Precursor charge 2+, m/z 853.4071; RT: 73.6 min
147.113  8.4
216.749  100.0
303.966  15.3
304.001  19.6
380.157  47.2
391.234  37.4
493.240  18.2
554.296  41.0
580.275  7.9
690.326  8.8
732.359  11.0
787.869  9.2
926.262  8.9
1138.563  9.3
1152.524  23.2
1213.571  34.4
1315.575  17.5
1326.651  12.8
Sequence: [+42.0106]-AEHLSQSELDYPFK [99%]
Error: +0.1 ppm | Bonds covered: 7 of 13 | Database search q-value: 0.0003 | Organism: Danio rerio | Observed mass: 1704.800 Da
Labelled peaks:
mz,ion
147.113,y(1)
391.234,y(3)
554.296,y(4)
1213.571,y(10)
1326.651,y(11)
732.359,y(12)++
380.157,b(3)
493.240,b(4)
580.275,b(5)
1152.524,b(10)
1315.575,b(11)
787.869,y(13)-H2O++
690.326,b(6)-H2O

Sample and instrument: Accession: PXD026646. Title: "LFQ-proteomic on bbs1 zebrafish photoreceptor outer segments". Organism of origin: Danio rerio. Digest: trypsin. Spectra were acquired by HCD fragmentation; the instrument was Q Exactive HF.